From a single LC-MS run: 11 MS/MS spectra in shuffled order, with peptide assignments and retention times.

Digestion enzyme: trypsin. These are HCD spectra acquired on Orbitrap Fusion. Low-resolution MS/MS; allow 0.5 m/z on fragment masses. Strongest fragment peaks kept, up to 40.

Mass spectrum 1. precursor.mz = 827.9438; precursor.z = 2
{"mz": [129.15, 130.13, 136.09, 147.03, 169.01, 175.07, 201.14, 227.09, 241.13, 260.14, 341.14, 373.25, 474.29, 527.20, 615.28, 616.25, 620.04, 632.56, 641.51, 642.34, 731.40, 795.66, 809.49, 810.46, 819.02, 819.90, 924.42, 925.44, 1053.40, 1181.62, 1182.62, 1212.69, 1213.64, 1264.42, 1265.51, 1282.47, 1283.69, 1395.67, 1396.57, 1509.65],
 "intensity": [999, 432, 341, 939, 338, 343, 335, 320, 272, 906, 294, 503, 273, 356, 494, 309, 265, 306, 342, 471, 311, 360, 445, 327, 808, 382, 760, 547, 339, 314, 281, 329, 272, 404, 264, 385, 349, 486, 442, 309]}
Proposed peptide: TRVYFAADEQTLLK
How sure: 0.98
Peaks accounted for: 147.03 (y1+); 260.14 (y2+); 373.25 (y3+); 474.29 (y4+); 731.40 (y6+); 809.49 (b7+); 924.42 (b8+); 1053.40 (b9+); 527.20 (b9++); 1181.62 (b10+); 1282.47 (b11+); 1395.67 (b12+); 129.15 (y1-H2O+); 241.13 (b2-NH3+); 819.02 (prec-H2O++); 136.09 (immonium Y); 925.44 (b8+ M+1); 1182.62 (b10+ M+1); 1396.57 (b12+ M+1)
Elution time: 43.7 minutes

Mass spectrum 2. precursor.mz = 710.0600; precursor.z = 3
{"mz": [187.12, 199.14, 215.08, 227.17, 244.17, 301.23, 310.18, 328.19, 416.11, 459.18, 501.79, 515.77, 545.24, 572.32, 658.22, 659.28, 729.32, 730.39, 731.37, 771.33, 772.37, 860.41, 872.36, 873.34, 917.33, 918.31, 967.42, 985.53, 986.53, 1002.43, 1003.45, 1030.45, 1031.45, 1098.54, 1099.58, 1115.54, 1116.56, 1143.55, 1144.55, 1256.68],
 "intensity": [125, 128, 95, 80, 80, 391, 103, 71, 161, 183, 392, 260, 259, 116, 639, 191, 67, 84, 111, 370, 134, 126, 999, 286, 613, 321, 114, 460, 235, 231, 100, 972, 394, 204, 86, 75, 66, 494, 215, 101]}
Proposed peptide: IQDRFAEGILLTLIEDGPK
How sure: 0.99
Peaks accounted for: 244.17 (y2+); 301.23 (y3+); 416.11 (y4+); 545.24 (y5+); 658.22 (y6+); 771.33 (y7+); 872.36 (y8+); 985.53 (y9+); 1098.54 (y10+); 731.37 (b6+); 860.41 (b7+); 917.33 (b8+); 459.18 (b8++); 1030.45 (b9+); 515.77 (b9++); 1143.55 (b10+); 572.32 (b10++); 1256.68 (b11+); 227.17 (y2-NH3+); 1115.54 (a10+); 659.28 (y6+ M+1); 772.37 (y7+ M+1); 873.34 (y8+ M+1); 918.31 (b8+ M+1); 986.53 (y9+ M+1); 1031.45 (b9+ M+1); 1099.58 (y10+ M+1); 1144.55 (b10+ M+1)
Elution time: 103.5 minutes

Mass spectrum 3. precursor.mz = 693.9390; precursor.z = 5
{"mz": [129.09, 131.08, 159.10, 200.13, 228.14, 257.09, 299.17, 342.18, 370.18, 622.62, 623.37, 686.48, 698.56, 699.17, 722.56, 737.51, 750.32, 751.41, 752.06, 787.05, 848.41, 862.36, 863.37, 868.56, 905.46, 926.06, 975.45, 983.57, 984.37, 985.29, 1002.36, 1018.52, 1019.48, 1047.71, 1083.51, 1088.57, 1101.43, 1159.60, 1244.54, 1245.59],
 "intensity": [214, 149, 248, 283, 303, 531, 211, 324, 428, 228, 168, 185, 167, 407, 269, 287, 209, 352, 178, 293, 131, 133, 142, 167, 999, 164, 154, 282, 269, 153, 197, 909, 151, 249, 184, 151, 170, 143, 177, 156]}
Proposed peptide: ESWQDKVEVLSAGADDYVTKPFHIEEVM(+15.99)AR
How sure: 0.99
Peaks accounted for: 750.32 (y6+); 863.37 (y7+); 1244.54 (y10+); 737.51 (y12++); 787.05 (y13++); 926.06 (y15++); 983.57 (y16++); 1018.52 (y17++); 722.56 (y19+++); 1002.36 (b8+); 1101.43 (b9+); 228.14 (y2-H2O+); 868.56 (y14++ or b23+++); 1047.71 (y18++ or b19++); 1083.51 (b9-H2O+ or y19++); 159.10 (immonium W); 1245.59 (y10+ M+1)
Elution time: 76.3 minutes

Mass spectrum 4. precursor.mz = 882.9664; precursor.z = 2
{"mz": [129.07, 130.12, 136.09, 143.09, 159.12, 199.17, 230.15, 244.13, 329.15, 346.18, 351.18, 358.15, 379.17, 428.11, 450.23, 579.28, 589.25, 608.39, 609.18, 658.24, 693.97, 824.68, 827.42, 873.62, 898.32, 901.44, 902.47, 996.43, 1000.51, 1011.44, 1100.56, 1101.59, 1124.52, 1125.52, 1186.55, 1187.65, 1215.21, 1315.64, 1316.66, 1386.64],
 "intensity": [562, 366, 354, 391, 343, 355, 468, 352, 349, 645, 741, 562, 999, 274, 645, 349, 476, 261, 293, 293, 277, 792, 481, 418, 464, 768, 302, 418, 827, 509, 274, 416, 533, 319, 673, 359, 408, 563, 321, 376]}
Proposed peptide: (-17.03)-QPAVAESVVAQIKDGNR
How sure: 0.99
Peaks accounted for: 346.18 (y3+); 589.25 (y5+); 901.44 (y8+); 1000.51 (y9+); 1186.55 (y11+); 1315.64 (y12+); 658.24 (y12++); 1386.64 (y13+); 693.97 (y13++); 827.42 (y16++); 379.17 (b4+); 450.23 (b5+); 579.28 (b6+); 351.18 (a4+); 873.62 (prec-H2O++); 902.47 (y8+ M+1); 1187.65 (y11+ M+1); 1316.66 (y12+ M+1)
Elution time: 67.2 minutes

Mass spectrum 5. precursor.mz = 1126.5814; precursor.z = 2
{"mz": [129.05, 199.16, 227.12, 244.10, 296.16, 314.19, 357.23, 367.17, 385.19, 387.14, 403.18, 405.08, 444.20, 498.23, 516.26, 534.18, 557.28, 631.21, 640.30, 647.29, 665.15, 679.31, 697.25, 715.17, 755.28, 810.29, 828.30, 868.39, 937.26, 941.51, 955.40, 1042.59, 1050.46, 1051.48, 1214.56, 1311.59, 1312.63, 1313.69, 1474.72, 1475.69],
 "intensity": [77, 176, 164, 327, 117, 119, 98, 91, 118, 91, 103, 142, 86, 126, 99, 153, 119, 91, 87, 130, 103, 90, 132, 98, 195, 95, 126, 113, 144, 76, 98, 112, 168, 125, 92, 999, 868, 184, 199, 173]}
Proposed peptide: LISAMDFYPTALDAADISIPK
How sure: 0.99
Peaks accounted for: 244.10 (y2+); 357.23 (y3+); 444.20 (y4+); 557.28 (y5+); 1042.59 (y10+); 1214.56 (y12+); 1311.59 (y13+); 1474.72 (y14+); 227.12 (b2+); 314.19 (b3+); 385.19 (b4+); 516.26 (b5+); 631.21 (b6+); 941.51 (b8+); 129.05 (y1-H2O+); 647.29 (y13-H2O++); 296.16 (b3-H2O+); 367.17 (b4-H2O+); 498.23 (b5-H2O+); 199.16 (a2+); 1312.63 (y13+ M+1); 1475.69 (y14+ M+1)
Elution time: 107.2 minutes

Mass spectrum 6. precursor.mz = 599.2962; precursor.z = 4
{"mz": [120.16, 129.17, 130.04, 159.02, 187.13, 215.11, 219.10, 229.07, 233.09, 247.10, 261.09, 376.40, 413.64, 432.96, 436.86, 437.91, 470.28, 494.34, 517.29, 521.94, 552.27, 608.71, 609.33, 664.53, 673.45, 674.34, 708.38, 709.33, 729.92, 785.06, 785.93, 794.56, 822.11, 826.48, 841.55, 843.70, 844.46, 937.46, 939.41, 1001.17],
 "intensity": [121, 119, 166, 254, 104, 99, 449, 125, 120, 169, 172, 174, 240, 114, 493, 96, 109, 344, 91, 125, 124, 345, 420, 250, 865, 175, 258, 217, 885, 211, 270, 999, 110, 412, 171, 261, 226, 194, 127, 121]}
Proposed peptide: VFFGAWVEIENDDGVTHRFR
How sure: 0.99
Peaks accounted for: 436.86 (y7++); 608.71 (y10++); 673.45 (y11++); 729.92 (y12++); 794.56 (y13++); 1001.17 (y17++); 247.10 (b2+); 708.38 (b6+); 664.53 (y11-H2O++); 229.07 (b2-H2O+); 219.10 (a2+); 494.34 (y8++ or a5+); 120.16 (immonium F); 159.02 (immonium W)
Elution time: 71.7 minutes

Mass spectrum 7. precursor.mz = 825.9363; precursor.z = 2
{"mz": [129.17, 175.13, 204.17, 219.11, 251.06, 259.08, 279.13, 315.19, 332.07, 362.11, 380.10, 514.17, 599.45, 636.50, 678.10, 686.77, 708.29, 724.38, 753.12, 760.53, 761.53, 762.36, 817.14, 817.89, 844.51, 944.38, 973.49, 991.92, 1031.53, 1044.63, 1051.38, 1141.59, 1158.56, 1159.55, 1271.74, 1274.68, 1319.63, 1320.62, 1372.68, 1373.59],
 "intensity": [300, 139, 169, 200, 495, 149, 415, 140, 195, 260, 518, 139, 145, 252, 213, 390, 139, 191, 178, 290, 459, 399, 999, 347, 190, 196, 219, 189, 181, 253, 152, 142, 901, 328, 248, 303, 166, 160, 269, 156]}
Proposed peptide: MFTINAEVRKEQGK
How sure: 0.99
Peaks accounted for: 204.17 (y2+); 332.07 (y3+); 844.51 (y7+); 973.49 (y8+); 1044.63 (y9+); 1158.56 (y10+); 1271.74 (y11+); 636.50 (y11++); 1372.68 (y12+); 686.77 (y12++); 760.53 (y13++); 279.13 (b2+); 380.10 (b3+); 1319.63 (b11+); 724.38 (b12++); 753.12 (b13++); 129.17 (y1-H2O+); 315.19 (y3-NH3+); 1141.59 (y10-NH3+); 362.11 (b3-H2O+); 251.06 (a2+); 678.10 (b6+ or y12-H2O++); 817.14 (prec-H2O++); 1159.55 (y10+ M+1); 1320.62 (b11+ M+1); 1373.59 (y12+ M+1)
Elution time: 19.6 minutes

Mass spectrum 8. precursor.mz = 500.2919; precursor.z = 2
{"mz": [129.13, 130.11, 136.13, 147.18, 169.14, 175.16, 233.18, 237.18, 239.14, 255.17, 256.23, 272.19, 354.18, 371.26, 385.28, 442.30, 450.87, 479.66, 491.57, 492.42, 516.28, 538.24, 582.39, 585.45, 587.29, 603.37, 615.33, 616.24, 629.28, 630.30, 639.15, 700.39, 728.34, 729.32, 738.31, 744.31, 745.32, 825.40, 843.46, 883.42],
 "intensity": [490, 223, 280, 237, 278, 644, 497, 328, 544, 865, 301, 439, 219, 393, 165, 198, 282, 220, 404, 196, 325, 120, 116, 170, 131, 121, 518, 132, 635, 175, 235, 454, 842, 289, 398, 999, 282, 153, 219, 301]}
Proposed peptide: VRDIMIPR
How sure: 0.99
Peaks accounted for: 175.16 (y1+); 272.19 (y2+); 385.28 (y3+); 516.28 (y4+); 629.28 (y5+); 744.31 (y6+); 450.87 (y7++); 371.26 (b3+); 615.33 (b5+); 728.34 (b6+); 825.40 (b7+); 239.14 (b2-NH3+); 354.18 (b3-NH3+); 587.29 (a5+); 491.57 (prec-H2O++); 616.24 (b5+ M+1); 630.30 (y5+ M+1); 729.32 (b6+ M+1); 745.32 (y6+ M+1)
Elution time: 21.7 minutes

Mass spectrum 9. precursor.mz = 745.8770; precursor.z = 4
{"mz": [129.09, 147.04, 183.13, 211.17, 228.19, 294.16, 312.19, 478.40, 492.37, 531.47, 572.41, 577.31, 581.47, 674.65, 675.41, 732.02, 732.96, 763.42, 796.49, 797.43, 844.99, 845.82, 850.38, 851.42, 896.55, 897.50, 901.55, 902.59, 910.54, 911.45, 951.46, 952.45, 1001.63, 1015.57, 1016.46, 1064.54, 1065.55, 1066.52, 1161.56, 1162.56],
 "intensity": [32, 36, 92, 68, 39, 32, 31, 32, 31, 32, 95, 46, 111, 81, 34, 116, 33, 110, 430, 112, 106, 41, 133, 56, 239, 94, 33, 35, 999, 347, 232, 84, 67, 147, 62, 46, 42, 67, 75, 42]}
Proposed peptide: LNLGTREMFREDEPMPLTSGEFAVLK
How sure: 0.99
Peaks accounted for: 147.04 (y1+); 577.31 (y5+); 763.42 (y7+); 850.38 (y8+); 951.46 (y9+); 1064.54 (y10+); 1161.56 (y11+); 581.47 (y11++); 228.19 (b2+); 674.65 (b11++); 732.02 (b12++); 796.49 (b13++); 844.99 (b14++); 910.54 (b15++); 1015.57 (b17++); 129.09 (y1-H2O+); 901.55 (b15-H2O++); 851.42 (y8+ M+1); 952.45 (y9+ M+1); 1162.56 (y11+ M+1)
Elution time: 75.9 minutes

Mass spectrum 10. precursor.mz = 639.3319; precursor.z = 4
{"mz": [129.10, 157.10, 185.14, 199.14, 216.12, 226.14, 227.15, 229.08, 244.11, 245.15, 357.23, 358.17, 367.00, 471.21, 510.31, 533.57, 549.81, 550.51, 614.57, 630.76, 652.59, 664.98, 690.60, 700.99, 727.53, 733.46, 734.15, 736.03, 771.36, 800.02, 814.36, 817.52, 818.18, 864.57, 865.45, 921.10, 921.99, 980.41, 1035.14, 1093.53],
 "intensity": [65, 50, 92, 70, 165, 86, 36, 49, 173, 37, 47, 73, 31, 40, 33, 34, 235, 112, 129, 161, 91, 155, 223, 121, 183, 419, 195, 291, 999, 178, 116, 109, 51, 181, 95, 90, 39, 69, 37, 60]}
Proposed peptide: NELEDLLEKAATEPAHRPAFFR
How sure: 0.99
Peaks accounted for: 549.81 (y9++); 664.98 (y11++); 736.03 (y13++); 800.02 (y14++); 864.57 (y15++); 921.10 (y16++); 733.46 (y19+++); 771.36 (y20+++); 814.36 (y21+++); 244.11 (b2+); 357.23 (b3+); 157.10 (y1-H2O+); 226.14 (b2-H2O+); 216.12 (a2+)
Elution time: 73.0 minutes

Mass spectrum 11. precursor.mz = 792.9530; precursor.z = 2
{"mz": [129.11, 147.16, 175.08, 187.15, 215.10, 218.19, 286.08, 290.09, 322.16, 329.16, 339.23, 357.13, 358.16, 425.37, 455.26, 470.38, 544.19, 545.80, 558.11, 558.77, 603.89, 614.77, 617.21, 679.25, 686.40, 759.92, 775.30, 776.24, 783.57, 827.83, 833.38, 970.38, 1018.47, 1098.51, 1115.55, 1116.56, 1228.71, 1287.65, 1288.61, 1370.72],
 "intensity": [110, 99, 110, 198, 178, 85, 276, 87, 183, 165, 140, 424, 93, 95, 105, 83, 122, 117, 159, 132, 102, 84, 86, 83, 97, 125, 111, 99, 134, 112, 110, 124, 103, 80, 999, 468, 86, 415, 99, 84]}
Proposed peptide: TIAALPGKESTLGQAK
How sure: 0.99
Peaks accounted for: 147.16 (y1+); 218.19 (y2+); 617.21 (y6+); 833.38 (y8+); 1018.47 (y10+); 1115.55 (y11+); 558.77 (y11++); 1228.71 (y12+); 614.77 (y12++); 1370.72 (y14+); 215.10 (b2+); 286.08 (b3+); 357.13 (b4+); 470.38 (b5+); 129.11 (y1-H2O+); 1098.51 (y11-NH3+); 339.23 (b4-H2O+); 187.15 (a2+); 329.16 (a4+ or y3-NH3+); 358.16 (b4+ M+1); 1116.56 (y11+ M+1)
Elution time: 25.5 minutes